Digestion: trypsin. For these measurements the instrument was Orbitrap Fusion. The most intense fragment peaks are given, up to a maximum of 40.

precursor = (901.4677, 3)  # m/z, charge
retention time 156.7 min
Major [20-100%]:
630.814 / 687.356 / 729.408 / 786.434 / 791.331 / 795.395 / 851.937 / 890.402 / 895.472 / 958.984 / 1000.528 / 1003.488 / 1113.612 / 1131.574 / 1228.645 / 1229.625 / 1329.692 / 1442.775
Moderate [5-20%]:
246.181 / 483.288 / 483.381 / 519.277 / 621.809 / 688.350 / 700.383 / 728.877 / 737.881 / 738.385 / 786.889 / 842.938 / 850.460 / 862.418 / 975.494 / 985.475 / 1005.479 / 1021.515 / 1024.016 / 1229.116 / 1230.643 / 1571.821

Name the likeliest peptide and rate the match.
1. EGRDFGEVIKEITDIVDGPISGEVK (prob. 0.99)

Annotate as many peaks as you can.
b9: 1003.488
y10: 1000.528
y8: 786.434
b11²⁺: 630.814
y13: 1329.692
b8: 890.402
b17²⁺: 958.984
b14²⁺: 795.395
b23²⁺ 13C: 1229.625
y12: 1228.645
b12²⁺: 687.356
y11: 1113.612
b10: 1131.574
prec-H2O³⁺: 895.472
y14: 1442.775
b15²⁺: 851.937
y7: 729.408
b7: 791.331
y5: 519.277
b11-H2O²⁺: 621.809
y15: 1571.821
b23²⁺: 1229.116
b13²⁺ 13C: 738.385
a9: 975.494
b13-H2O²⁺: 728.877
b13²⁺: 737.881
b9-H2O: 985.475
b15-H2O²⁺: 842.938
y2: 246.181
b14-NH3²⁺: 786.889
y16²⁺: 850.460

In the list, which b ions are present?
b7, b8, b9, b10, b11, b12, b13, b14, b15, b17 and b23.

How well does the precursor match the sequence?
Calculated m/z: 901.4676; error: +0.1 ppm.

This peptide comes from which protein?
Probable transaldolase (tal, C0CUV8, [Clostridium] asparagiforme), residues 35 to 59.

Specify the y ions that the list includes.
y2, y5, y7, y8, y10, y11, y12, y13, y14, y15 and y16.